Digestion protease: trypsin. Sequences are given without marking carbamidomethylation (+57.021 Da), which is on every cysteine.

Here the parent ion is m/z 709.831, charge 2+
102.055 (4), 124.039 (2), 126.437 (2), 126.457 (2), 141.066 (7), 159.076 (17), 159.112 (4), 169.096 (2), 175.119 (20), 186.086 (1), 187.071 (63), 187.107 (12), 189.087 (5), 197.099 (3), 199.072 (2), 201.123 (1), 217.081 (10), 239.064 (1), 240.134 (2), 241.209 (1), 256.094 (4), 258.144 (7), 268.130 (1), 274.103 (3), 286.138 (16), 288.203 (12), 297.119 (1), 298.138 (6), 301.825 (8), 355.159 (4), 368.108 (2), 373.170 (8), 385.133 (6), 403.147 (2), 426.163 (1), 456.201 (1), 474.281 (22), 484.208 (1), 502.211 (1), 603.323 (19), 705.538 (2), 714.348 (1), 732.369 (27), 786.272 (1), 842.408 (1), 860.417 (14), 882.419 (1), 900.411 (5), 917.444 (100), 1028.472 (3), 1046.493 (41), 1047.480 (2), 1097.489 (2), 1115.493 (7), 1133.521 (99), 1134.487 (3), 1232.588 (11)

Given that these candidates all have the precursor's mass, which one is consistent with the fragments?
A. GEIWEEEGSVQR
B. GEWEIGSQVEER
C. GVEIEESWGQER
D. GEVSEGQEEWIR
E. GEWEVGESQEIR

D, i.e. GEVSEGQEEWIR.

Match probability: 99%
Annotation: 102.055 immonium E | 159.076 a2 | 159.112 int. VS-CO | 169.096 int. VS-H2O | 175.119 y1 | 186.086 int. GQ | 187.071 b2 | 187.107 int. VS | 189.087 int. SE-CO | 199.072 int. SE-H2O | 217.081 int. SE | 256.094 int. SEG-H2O | 258.144 a3 | 268.130 b3-H2O | 274.103 int. SEG | 286.138 b3 | 288.203 y2 | 355.159 b4-H2O | 373.170 b4 | 474.281 y3 | 484.208 b5-H2O | 502.211 b5 | 603.323 y4 | 714.348 y5-H2O | 732.369 y5 | 842.408 y6-H2O | 860.417 y6 | 900.411 y7-NH3 | 917.444 y7 | 1028.472 y8-H2O | 1046.493 y8 | 1133.521 y9 | 1232.588 y10